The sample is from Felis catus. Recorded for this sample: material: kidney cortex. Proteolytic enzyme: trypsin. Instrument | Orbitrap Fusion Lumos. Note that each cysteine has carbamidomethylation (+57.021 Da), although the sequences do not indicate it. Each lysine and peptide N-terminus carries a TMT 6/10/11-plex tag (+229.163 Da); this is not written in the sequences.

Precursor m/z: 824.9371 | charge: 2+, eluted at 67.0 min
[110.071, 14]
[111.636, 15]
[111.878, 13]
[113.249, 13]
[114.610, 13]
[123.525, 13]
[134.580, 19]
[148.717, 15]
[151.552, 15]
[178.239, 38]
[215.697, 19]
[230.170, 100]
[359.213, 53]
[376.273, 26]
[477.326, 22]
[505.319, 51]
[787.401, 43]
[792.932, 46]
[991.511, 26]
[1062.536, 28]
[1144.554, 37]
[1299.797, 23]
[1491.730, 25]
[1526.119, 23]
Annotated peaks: y1 (376.273), y2 (505.319), y6 (991.511), y7 (1062.536), b1 (359.213), b5 (787.401), b8 (1144.554), whole tag (230.170)
Top hit: EVEAELEDEK, 99%
Chemical formula: C65[13C]8H119N13[15N]2O27
Calculated monoisotopic mass: 1647.8609 Da
Cleavages seen: 6 of 9
Protein match: Myosin-9 (MYH9, A0ABI7YXZ1)
Position in protein: 1614-1623
Neutral mass: 1647.860 Da
Residues whose order the peaks leave open: V2-E3, L6-D8